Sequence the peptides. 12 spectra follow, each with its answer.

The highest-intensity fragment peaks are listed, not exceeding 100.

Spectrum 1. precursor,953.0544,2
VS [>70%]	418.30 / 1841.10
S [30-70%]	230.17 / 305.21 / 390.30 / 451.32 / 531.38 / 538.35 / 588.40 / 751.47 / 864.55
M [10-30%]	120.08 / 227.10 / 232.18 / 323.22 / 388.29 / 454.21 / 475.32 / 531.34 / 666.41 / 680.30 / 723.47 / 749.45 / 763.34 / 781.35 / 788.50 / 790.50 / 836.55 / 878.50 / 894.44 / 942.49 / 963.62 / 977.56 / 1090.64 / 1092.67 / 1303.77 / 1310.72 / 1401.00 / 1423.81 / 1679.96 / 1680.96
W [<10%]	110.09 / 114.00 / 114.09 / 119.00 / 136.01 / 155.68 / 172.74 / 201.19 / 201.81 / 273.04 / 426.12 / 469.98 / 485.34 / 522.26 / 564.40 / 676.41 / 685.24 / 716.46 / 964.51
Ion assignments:
ion	m/z
b1+	418.30
b2+	531.38
b4+	751.47
b3+	588.40
a1+	390.30
whole tag	305.21
b5+	864.55
y1+	451.32
y2+	538.35
b7+	1092.67
b6+	963.62
y6-CH4SO+	977.56
y4-CH4SO+	749.45
y10-CH4SO+	1423.81
y3+	666.41
a4+	723.47
y7-CH4SO+	1090.64
a5+	836.55
y5+	942.49
Sequences that fit:
  (tmtpro)-ILGYIVEM(ox)QSK(tmtpro) - 0.99

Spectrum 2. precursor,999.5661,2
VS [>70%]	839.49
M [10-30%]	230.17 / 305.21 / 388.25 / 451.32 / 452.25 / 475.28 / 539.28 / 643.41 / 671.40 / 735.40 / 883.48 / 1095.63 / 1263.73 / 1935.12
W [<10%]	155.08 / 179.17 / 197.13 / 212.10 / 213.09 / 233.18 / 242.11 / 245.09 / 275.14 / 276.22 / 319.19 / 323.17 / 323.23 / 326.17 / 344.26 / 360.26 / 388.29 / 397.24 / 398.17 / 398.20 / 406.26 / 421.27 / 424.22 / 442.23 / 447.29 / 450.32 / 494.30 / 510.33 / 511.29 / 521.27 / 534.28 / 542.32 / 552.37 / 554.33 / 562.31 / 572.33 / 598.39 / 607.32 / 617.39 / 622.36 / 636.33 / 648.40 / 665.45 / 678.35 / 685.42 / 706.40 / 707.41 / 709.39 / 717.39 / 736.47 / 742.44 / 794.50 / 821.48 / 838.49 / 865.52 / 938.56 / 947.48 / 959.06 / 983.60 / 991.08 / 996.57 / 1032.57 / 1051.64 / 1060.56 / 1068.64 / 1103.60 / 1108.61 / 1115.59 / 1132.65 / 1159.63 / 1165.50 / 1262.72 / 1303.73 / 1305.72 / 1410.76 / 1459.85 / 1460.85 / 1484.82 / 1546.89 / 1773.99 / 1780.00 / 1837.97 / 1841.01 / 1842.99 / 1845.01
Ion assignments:
ion	m/z
y5+	839.49
b4-CH4SO+	671.40
y1+	451.32
b2-CH4SO+	475.28
b4+	735.40
b1+	452.25
b6-CH4SO+	883.48
b8-CH4SO+	1095.63
whole tag	305.21
b2+	539.28
y9+	1263.73
a4+	707.41
b7-CH4SO+	996.57
int PDL	326.17
b6+	947.48
y2+	598.39
b7+	1060.56
y5-H2O+	821.48
y3+	685.42
y6+	938.56
b8+	1159.63
int PD	213.09
y7+	1051.64
a2+	511.29
y4+	742.44
y11+	1459.85
a7+	1032.57
b3-CH4SO+	572.33
b4-H2O+	717.39
int PGS	242.11
b3+	636.33
int PG	155.08
y12+	1546.89
b2-H2O+	521.27
int PV	197.13
Sequences that fit:
  (tmtpro)-M(ox)SPVPDLVPGSFK(tmtpro) - 0.99

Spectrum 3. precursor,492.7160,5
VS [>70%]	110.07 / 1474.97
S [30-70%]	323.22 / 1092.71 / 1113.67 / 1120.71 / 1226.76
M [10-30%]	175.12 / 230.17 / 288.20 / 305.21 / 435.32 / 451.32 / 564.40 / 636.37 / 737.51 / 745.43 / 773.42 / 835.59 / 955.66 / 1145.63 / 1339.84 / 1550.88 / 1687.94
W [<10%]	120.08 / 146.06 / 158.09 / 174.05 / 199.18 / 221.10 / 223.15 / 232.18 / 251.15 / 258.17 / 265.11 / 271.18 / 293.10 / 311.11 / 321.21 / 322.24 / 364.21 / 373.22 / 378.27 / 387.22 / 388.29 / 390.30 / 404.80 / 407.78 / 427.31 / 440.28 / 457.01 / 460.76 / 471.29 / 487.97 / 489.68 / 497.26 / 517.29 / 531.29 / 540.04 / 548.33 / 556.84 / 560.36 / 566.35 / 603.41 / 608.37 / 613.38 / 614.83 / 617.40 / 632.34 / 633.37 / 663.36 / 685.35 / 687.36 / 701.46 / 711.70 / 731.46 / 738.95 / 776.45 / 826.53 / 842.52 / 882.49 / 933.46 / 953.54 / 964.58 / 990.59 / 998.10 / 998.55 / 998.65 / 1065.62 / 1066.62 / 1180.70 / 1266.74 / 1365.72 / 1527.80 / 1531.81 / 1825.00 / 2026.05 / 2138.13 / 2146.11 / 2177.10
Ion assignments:
ion	m/z
imm(H)	110.07
b4+	1120.71
y5+	1226.76
a4+	1092.71
y4+	1113.67
y1+	451.32
whole tag	305.21
a3+	955.66
y6+	1339.84
b1+	737.51
y2+	566.35
y3+	998.65
imm(F)	120.08
b5++	617.40
b7+++	487.97
y2-H2O+	548.33
b7++	731.46
int LDK(tmtpro)D	776.45
y7++	738.95
int DK(tmtpro)D	663.36
Sequences that fit:
  (tmtpro)-K(tmtpro)VFHILDK(tmtpro)DK(tmtpro) - 0.99

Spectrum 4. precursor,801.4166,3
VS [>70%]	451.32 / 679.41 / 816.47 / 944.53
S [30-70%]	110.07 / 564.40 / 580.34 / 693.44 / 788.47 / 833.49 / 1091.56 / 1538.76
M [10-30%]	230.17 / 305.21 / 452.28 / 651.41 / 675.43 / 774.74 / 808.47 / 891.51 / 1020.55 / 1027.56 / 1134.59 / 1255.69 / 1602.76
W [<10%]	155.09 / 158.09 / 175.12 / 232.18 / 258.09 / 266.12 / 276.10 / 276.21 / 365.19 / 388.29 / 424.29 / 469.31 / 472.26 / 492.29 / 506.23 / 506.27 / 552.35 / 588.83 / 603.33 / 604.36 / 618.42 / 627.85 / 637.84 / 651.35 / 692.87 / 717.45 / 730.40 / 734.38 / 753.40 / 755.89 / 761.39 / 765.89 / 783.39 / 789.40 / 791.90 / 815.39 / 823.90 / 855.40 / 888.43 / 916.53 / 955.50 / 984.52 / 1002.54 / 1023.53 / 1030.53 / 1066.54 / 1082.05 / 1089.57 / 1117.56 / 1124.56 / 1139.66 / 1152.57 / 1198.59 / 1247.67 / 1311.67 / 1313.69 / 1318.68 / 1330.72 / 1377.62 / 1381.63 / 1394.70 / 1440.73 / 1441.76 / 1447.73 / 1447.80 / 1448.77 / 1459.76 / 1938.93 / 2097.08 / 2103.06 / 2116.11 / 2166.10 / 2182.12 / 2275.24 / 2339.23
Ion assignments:
ion	m/z
b3+	679.41
b4+	816.47
b5+	944.53
y1+	451.32
b2+	580.34
imm(H)	110.07
a4+	788.47
y2+	564.40
y3+	693.44
b6+	1091.56
y4+	808.47
b1+	452.28
b6-CH4SO+	1027.56
a3+	651.41
y5-CH4SO+	891.51
whole tag	305.21
y6-CH4SO+	1020.55
y7-CH4SO+	1134.59
y3-H2O+	675.43
int HQ	266.12
a2+	552.35
y5+	955.50
a5+	916.53
a1+	424.29
b9+	1447.73
b8+	1318.68
y8+	1311.67
y7+	1198.59
y8-CH4SO+	1247.67
int QM(ox)	276.10
b11++	855.40
y6-H2O+	1066.54
int QVH	365.19
Sequences that fit:
  (tmtpro)-FQVHQM(ox)LNEM(ox)DELK(tmtpro) - 0.99

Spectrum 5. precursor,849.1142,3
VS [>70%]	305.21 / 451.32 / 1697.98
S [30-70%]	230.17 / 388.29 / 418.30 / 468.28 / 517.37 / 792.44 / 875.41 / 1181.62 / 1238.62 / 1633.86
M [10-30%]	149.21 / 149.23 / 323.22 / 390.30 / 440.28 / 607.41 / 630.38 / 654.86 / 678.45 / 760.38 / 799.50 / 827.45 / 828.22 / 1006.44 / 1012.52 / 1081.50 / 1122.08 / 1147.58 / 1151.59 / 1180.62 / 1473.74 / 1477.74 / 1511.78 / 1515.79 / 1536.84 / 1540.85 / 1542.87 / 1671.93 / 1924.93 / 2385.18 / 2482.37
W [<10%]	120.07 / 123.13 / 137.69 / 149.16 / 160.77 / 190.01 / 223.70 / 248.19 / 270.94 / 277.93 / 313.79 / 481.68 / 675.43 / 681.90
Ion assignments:
ion	m/z
y1+	451.32
whole tag	305.21
b4+	875.41
y10+	1238.62
b1+	468.28
y3+	607.41
a1+	440.28
y8+	1012.52
y4+	678.45
b3+	760.38
b7-H2O+	1515.79
y5+	827.45
Sequences that fit:
  [+304.2071]-YYEDK[+304.2071]PEGGAC[+45.9877]AGVK[+304.2071] - 0.90

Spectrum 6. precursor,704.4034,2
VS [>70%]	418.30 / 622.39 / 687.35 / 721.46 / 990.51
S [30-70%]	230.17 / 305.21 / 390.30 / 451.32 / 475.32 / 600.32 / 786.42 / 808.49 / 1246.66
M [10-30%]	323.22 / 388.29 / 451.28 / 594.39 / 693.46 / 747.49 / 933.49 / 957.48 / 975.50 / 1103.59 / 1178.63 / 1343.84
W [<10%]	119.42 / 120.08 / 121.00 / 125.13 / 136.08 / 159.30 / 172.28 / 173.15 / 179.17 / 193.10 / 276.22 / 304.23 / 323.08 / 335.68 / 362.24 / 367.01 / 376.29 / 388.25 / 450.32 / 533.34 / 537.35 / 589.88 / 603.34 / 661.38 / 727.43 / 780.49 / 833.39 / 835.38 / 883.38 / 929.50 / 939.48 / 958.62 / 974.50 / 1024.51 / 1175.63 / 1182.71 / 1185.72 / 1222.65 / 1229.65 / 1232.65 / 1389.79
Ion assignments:
ion	m/z
y3+	687.35
b1+	418.30
b3+	622.39
y6+	990.51
b4+	721.46
whole tag	305.21
y4+	786.42
a1+	390.30
y1+	451.32
b2+	475.32
y2+	600.32
b5+	808.49
a3+	594.39
a4+	693.46
y5+	933.49
b6+	957.48
imm(F)	120.08
b6-H2O+	939.48
a5+	780.49
Sequences that fit:
  [+304.2071]-LGFVSC[+45.9877]K[+304.2071] - 0.90

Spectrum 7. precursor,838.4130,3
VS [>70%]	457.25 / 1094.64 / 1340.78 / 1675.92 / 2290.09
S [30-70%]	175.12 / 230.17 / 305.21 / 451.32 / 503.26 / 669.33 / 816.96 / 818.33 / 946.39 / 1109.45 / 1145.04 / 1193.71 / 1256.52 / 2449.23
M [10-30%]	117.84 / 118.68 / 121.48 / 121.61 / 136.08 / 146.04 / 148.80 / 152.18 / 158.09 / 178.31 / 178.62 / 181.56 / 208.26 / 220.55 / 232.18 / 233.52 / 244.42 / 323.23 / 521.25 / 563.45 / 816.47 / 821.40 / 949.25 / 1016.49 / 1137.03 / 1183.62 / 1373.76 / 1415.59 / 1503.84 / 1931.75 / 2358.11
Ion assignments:
ion	m/z
y4-CH4SO+	457.25
b4+	1094.64
b6+	1340.78
y1+	175.12
b5+	1193.71
y6-CH4SO+	669.33
y10-CH4SO+	1256.52
y7-CH4SO+	818.33
y8-CH4SO+	946.39
y9-CH4SO+	1109.45
whole tag	305.21
y4+	521.25
b7+	1503.84
imm(Y)	136.08
y1-NH3+	158.09
Sequences that fit:
  [+304.2071]-NK[+304.2071]NEVFYQC[+45.9877]PDQM[+15.9949]AR - 0.90

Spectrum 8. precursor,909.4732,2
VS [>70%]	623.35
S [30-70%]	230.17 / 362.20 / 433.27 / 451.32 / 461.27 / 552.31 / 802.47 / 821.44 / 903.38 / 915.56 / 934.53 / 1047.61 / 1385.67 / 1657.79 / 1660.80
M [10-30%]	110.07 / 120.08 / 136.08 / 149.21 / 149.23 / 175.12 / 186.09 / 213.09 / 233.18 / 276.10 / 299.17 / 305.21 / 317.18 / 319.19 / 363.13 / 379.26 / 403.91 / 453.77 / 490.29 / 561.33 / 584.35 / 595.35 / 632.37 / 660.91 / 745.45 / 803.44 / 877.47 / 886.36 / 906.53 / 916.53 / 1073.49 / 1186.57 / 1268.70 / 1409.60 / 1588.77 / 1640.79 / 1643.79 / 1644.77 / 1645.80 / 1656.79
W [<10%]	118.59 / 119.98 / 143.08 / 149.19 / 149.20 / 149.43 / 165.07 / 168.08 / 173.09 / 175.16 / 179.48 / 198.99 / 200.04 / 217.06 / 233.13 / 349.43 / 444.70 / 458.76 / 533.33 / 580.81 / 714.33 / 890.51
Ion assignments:
ion	m/z
b1+	433.27
b6+	802.47
y7+	903.38
b7+	915.56
y13+	1385.67
whole tag	305.21
b4+	632.37
b5+	745.45
b3+	561.33
y1+	175.12
imm(F)	120.08
y9+	1073.49
y10+	1186.57
imm(Y)	136.08
y7-NH3+	886.36
b2+	490.29
a3+	533.33
Sequences that fit:
  [+304.2071]-QGAALGIPYFTAC[+45.9877]R - 0.90

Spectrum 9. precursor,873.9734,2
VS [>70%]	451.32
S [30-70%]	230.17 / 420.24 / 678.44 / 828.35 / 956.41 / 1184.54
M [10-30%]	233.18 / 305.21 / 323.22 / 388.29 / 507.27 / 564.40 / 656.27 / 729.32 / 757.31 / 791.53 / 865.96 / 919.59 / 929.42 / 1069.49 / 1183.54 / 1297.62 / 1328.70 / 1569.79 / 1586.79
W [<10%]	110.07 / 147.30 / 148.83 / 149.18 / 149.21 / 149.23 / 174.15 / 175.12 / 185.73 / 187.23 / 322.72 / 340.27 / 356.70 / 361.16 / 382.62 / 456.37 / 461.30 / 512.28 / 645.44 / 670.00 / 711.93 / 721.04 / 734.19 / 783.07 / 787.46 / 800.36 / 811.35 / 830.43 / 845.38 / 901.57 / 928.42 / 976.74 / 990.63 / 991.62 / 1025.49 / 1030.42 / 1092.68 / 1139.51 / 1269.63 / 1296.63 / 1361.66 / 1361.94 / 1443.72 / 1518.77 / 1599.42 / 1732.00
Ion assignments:
ion	m/z
y1+	451.32
b6+	956.41
b1+	420.24
y3+	678.44
b5+	828.35
y2+	564.40
whole tag	305.21
y4+	791.53
b4+	757.31
b7+	1069.49
b8+	1183.54
b2+	507.27
b3+	656.27
y5+	919.59
a4+	729.32
a5+	800.36
a6+	928.42
b9+	1296.63
Sequences that fit:
  [+304.2071]-DSC[+45.9877]TAQLNIK[+304.2071] - 0.90

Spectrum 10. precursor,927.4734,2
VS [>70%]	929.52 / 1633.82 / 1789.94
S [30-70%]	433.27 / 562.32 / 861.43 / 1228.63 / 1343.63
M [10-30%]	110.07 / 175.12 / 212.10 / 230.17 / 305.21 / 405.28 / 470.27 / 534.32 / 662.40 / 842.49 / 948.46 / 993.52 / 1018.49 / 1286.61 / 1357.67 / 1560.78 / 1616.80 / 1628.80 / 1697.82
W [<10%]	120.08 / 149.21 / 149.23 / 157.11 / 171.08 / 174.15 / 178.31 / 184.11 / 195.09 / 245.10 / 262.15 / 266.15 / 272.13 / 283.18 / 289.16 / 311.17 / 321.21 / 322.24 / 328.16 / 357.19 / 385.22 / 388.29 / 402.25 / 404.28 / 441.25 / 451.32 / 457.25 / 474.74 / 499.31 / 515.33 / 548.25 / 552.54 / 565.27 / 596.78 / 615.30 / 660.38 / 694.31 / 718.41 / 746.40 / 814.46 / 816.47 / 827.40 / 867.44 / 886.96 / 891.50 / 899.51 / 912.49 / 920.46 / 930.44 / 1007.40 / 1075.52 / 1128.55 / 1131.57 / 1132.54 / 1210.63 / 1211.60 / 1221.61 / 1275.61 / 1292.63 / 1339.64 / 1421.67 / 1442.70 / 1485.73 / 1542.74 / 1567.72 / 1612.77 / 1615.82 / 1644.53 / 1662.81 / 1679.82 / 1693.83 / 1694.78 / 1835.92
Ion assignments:
ion	m/z
y8-CH4SO+	929.52
y11-CH4SO+	1228.63
b2+	562.32
b1+	433.27
b5+	861.43
b6+	948.46
y8+	993.52
y1+	175.12
y12-CH4SO+	1357.67
whole tag	305.21
a1+	405.28
y7-CH4SO+	842.49
a2+	534.32
y5+	662.40
b12-CH4SO+	1615.82
imm(F)	120.08
y11+	1292.63
a6+	920.46
y3+	402.25
b12-NH3+	1662.81
y2+	289.16
y2-NH3+	272.13
b8-CH4SO+	1128.55
b4+	746.40
a4+	718.41
y4+	515.33
y12+	1421.67
y3-NH3+	385.22
y10-CH4SO+	1131.57
b12+	1679.82
y11-NH3+	1275.61
y1-H2O+	157.11
Sequences that fit:
  (tmtpro)-QEPSDSPM(ox)FIINR - 0.99

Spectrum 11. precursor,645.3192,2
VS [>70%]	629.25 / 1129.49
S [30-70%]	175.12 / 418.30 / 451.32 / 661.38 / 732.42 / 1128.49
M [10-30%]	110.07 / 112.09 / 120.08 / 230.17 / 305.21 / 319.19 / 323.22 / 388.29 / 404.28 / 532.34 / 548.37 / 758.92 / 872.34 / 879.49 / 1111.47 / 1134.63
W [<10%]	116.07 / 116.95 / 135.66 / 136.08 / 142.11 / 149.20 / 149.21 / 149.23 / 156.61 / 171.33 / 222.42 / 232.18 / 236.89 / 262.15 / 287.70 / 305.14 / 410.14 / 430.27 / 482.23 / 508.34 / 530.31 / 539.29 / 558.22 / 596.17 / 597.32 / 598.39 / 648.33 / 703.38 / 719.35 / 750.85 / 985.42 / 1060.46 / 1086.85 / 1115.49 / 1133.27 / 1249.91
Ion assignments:
ion	m/z
y5+	629.25
b3+	661.38
y1+	175.12
b4+	732.42
b1+	418.30
whole tag	305.21
b5+	879.49
imm(F)	120.08
y7+	872.34
imm(R-NH3)	112.09
y4+	558.22
y2+	262.15
Sequences that fit:
  [+304.2071]-LQDAFC[+45.9877]SR - 0.90

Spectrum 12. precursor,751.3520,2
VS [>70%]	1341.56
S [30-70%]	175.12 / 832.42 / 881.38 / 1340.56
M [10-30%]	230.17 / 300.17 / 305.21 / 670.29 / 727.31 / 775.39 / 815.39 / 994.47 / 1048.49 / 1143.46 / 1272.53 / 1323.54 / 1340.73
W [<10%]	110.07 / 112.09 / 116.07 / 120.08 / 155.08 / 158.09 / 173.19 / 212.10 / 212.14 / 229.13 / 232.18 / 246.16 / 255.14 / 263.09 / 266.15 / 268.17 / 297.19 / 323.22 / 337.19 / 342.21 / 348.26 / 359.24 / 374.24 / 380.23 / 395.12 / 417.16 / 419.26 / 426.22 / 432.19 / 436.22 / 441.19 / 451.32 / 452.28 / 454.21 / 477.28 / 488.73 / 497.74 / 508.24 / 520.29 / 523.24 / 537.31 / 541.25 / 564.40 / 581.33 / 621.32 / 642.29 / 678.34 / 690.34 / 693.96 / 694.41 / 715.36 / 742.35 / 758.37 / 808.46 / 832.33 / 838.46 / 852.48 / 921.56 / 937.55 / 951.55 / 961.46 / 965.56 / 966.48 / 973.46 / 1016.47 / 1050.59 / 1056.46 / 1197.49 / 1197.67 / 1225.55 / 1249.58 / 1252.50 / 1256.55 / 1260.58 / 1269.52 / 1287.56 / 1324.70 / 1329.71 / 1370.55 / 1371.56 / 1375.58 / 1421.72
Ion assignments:
ion	m/z
y8+	832.42
y1+	175.12
b6+	881.38
b4+	727.31
y10+	1048.49
b3+	670.29
b7+	994.47
whole tag	305.21
b8+	1143.46
y7+	775.39
y8-NH3+	815.39
b1+	454.21
y2-NH3+	229.13
a1+	426.22
a3+	642.29
y9+	961.46
int LC[+45.9877]	263.09
b2+	541.25
y1-NH3+	158.09
y2+	246.16
p-H2O++	742.35
b9+	1256.55
y4+	508.24
int GP	155.08
a7+	966.48
y7-NH3+	758.37
int PGLC[+45.9877]	417.16
int PGL	268.17
y3+	359.24
y3-NH3+	342.21
imm(R-NH3)	112.09
y6+	678.34
b2-H2O+	523.24
y5+	621.32
int GPG	212.10
Sequences that fit:
  [+304.2071]-C[+45.9877]SEGPGLC[+45.9877]LAR - 0.90

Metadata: The origin of the sample is Mus musculus. The proteins had been digested by trypsin. The instrument used was Orbitrap Fusion Lumos.